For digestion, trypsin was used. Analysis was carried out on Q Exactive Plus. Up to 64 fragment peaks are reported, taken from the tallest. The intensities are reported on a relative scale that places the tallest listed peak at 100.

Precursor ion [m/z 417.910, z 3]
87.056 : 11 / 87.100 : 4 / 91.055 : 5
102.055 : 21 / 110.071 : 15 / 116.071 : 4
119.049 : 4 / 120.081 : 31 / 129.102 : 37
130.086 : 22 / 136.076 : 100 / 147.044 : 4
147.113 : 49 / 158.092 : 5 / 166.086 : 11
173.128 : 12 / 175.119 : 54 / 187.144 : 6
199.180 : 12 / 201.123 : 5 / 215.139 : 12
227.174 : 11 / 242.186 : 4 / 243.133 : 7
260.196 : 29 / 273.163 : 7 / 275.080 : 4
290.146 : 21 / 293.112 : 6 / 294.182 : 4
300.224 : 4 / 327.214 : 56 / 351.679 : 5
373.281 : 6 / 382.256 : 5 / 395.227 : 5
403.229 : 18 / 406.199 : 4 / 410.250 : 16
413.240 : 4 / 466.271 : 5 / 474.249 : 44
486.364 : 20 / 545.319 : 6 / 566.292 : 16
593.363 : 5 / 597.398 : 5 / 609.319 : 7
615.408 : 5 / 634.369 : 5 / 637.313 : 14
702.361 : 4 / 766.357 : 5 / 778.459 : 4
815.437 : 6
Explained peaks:
y1 +K 147.113
y2 +L 260.196
y3 +L 373.281
y3^2 187.144
y4 +L 486.364
y5 +E 615.408
b3 +RLG 327.214
b4 +M(+15.99) 474.249
b5 +Y 637.313
b6 +E 766.357
y1-H2O 129.102
y1-NH3 130.086
y2-H2O 242.186
y5-H2O 597.398
b4-CH4SO 410.250
b6-CH4SO 702.361
b7-CH4SO 815.437
a5 609.319
internal LL-CO 199.180
internal EL-CO 215.139
internal LL 227.174
internal EL 243.133
internal YE 293.112
internal YEL 406.199
E immonium 102.055
Y immonium 136.076
ID: RLGM(+15.99)YELLLK
Confidence: 99%
Could also be: n/a
Calculated monoisotopic mass: 1250.7057 Da | Explained intensity: 64% | Bond coverage: 7 of 9 | Precursor neutral mass: 1250.708 Da | Residues the ladder does not order: R1-G3